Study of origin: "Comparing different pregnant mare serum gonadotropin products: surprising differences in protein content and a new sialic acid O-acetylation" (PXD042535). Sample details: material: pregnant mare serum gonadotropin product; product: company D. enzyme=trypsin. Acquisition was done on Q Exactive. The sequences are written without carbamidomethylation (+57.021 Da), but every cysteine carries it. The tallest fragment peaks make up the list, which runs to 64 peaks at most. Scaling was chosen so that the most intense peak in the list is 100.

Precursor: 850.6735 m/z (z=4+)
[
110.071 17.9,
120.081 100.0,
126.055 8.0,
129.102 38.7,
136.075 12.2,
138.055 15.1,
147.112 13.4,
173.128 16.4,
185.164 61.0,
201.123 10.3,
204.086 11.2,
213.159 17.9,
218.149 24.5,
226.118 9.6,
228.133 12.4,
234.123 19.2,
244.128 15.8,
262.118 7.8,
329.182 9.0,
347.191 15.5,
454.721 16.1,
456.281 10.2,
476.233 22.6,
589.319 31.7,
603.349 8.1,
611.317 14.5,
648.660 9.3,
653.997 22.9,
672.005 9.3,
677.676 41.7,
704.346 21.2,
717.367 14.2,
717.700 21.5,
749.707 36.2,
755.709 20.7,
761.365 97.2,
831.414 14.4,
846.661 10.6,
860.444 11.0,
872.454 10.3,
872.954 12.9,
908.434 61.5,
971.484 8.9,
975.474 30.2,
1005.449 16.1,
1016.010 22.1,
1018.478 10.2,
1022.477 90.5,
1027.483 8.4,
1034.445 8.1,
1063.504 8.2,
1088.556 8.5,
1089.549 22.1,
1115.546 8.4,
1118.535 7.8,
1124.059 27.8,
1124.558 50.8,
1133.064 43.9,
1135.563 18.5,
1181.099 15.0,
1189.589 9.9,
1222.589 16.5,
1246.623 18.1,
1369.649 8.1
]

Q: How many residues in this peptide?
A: Peptide length = 29 residues.

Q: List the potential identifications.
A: LVDKFQEDIKNLYHSEAFSINFGDIEEAK [99%]

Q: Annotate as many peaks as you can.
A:
120.081: imm(F)
761.365: y7
1022.477: y9
908.434: y8
185.164: a2
1124.558: b19-H2O++ 13C
1133.064: b19++
677.676: b17+++
129.102: y1-H2O
589.319: y5
975.474: b8
1124.059: b19-H2O++
218.149: y2
653.997: b16+++
476.233: y4
1016.010: b17++
1089.549: b18++
704.346: y6
755.709: b19+++
234.123: internal NF-CO
1135.563: y10
1246.623: b21++
213.159: b2
110.071: imm(H)
1222.589: y11
1005.449: y9-NH3
454.721: y8++
244.128: internal DK
347.191: y3
1181.099: b20-NH3++
831.414: b21+++
147.112: y1
872.954: b14++ 13C
228.133: internal NL
136.075: imm(Y)
860.444: b7
872.454: b14++
201.123: y2-NH3
456.281: b4
329.182: y3-H2O
971.484: b16-H2O++
1088.556: b9
1369.649: y12
603.349: b5
1118.535: y10-NH3
262.118: internal NF

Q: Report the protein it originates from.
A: Alpha-1-antitrypsin (Spi2-13, B5BV12), residues 153 to 181 (not unique: other genes encoding it, 1).

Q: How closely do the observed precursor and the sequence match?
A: The calculated m/z equals 850.6740; accordingly, the error equals -0.6 ppm.

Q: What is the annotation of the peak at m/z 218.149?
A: m/z 218.149: y2, the last 2 residues (AK), charge 1+.